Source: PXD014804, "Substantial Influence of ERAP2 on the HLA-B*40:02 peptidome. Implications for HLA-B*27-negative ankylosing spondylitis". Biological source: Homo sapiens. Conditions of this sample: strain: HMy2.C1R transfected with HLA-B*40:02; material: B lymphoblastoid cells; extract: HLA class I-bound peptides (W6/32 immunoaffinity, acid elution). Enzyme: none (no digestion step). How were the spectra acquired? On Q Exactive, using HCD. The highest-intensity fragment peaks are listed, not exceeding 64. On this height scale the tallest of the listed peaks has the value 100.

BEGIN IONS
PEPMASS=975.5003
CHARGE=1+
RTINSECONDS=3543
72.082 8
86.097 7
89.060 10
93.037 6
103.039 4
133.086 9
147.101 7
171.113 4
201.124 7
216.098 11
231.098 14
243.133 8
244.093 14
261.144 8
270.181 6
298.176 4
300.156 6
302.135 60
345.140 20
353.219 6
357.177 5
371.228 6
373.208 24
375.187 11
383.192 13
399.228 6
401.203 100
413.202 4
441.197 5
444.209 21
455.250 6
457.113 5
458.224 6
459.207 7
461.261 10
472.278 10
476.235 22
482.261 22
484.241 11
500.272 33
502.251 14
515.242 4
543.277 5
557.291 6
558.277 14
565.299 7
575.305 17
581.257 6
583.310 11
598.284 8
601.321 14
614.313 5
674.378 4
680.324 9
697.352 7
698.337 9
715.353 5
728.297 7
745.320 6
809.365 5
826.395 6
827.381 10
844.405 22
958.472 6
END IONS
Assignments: y2 (261.144), y3 (375.187), y4 (476.235), y5 (575.305), y6 (674.378), b2 (231.098), b3 (302.135), b4 (401.203), b5 (500.272), b6 (601.321), b8 (844.405), y2-H2O (243.133), y3-H2O (357.177), y4-H2O (458.224), y4-NH3 (459.207), y5-H2O (557.291), y5-NH3 (558.277), b4-H2O (383.192), b5-H2O (482.261), b6-H2O (583.310), b7-H2O (697.352), b7-NH3 (698.337), b8-H2O (826.395), b8-NH3 (827.381), a4 (373.208), a5 (472.278), precursor-NH3 (958.472), int(AV) (171.113), int(VT) (201.124), int(TN) (216.098), int(NE) (244.093), int(AVV) (270.181), int(EAV) (300.156), int(TNE) (345.140), int(AVVT) (371.228), int(VTNE) (444.209), immonium V (72.082), immonium L/I (86.097)
Putative peptide: TEAVVTNEL (prob. 99%)
PTMs: none | Formula: C41H70N10O17 | Theoretical neutral mass: 974.4920 Da | Protein: Solute carrier family 53 member 1 (XPR1, Q9UBH6) | Residues: 198-206 | Neutral mass: 974.493 Da | Order not shown by the fragments: T1-E2